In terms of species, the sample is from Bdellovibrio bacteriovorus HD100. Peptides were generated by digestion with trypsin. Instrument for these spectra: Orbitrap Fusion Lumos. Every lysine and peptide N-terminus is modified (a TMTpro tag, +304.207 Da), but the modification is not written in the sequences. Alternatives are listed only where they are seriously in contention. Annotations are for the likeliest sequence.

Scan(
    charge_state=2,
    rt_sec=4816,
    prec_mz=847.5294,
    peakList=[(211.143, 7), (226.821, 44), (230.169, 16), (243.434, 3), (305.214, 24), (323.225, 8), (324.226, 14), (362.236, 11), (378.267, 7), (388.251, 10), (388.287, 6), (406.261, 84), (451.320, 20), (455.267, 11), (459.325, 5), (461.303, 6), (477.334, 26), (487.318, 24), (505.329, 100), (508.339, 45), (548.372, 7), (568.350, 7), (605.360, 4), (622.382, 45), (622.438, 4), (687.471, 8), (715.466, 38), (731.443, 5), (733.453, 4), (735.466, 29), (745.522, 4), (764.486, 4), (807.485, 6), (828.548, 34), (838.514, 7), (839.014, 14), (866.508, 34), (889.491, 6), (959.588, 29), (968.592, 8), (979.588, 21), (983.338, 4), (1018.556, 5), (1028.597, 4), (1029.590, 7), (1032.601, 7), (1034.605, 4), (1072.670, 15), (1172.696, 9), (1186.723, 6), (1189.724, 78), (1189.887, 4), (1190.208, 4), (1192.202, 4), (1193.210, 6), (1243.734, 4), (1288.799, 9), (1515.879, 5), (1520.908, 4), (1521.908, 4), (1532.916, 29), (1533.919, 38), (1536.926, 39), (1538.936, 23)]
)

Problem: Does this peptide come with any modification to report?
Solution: No, there is none to report.

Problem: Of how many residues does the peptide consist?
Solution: Peptide length = 10 residues.

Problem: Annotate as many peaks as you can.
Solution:
  451.320 y1
  508.339 y2
  622.382 y3
  735.466 y4
  866.508 y5
  979.588 y6
  1189.724 y8
  1288.799 y9
  406.261 b1
  505.329 b2
  715.466 b4
  828.548 b5
  959.588 b6
  1072.670 b7
  1186.723 b8
  1243.734 b9
  605.360 y3-17
  1172.696 y8-17
  487.318 b2-18
  378.267 a1
  477.334 a2
  687.471 a4
  838.514 prec-18^2+
  839.014 prec-17^2+
  211.143 int PI
  324.226 int PII
  455.267 int PIIM
  568.350 int PIIMI
  305.214 intact tag

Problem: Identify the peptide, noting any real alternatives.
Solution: {"TVPIIMINGK": "confident, 99%"}

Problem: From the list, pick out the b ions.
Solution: b1, b2, b4, b5, b6, b7, b8 and b9.

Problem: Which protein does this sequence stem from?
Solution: Glutaredoxin (grxC, Q6MNE8), residues 66 to 75.

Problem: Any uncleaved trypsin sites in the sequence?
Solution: There are none.